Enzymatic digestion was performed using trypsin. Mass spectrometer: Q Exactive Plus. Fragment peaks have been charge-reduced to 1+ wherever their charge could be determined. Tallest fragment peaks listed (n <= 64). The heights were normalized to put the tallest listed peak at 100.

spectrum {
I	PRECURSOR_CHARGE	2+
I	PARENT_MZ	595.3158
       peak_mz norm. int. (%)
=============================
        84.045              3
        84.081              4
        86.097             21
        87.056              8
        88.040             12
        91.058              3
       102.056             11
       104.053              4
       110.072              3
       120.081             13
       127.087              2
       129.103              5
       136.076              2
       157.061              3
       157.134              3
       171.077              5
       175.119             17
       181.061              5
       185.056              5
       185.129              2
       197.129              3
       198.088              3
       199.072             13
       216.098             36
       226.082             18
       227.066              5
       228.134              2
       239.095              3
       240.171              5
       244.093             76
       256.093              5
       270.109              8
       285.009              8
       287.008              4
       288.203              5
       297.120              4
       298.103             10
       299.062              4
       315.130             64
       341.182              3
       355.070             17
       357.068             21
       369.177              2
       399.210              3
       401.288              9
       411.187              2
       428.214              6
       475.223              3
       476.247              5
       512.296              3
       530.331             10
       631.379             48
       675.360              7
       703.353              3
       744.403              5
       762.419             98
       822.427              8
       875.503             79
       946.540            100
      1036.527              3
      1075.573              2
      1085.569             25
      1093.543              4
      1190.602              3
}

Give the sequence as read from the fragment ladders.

The precursor at m/z 595.3158 with charge 2+ has a neutral mass of 1188.617 Da.

Beginning at water plus a proton (19.018), read the y ions from the C-terminus:
y1 175.119: +156.101 = R
y2 288.203: +113.084 = L/I
y3 401.288: +113.085 = L/I
y4 530.331: +129.043 = E
y5 631.379: +101.048 = T
y6 762.419: +131.040 = M
y7 875.503: +113.084 = L/I
y8 946.540: +71.037 = A
y9 1075.573: +129.033 = E
From the last y ion to the whole peptide (MH+): 114.05 = N

b series read N-terminus first; origin at a proton (1.007):
b2 244.093: +243.086 = a gap (could be D + Q, or E + N, or G + W, in either order)
b3 315.130: +71.037 = A
b4 428.214: +113.084 = L/I

The peptide comes out as NEALMTEILR, calculated mass 1188.617 Da. The mass differences alone cannot distinguish L from I.

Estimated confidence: 99%
What each peak is:
84.045 imm(E-H2O)
86.097 imm(L/I)
87.056 a1
102.056 imm(E)
104.053 imm(M)
157.134 AL-CO internal
175.119 y1
185.129 AL internal
216.098 a2
226.082 b2-H2O
227.066 b2-NH3
244.093 b2
288.203 y2
297.120 b3-H2O
298.103 b3-NH3
315.130 b3
401.288 y3
411.187 b4-NH3
428.214 b4
475.223 LMTE internal
530.331 y4
631.379 y5
744.403 y6-H2O
762.419 y6
875.503 y7
946.540 y8
1075.573 y9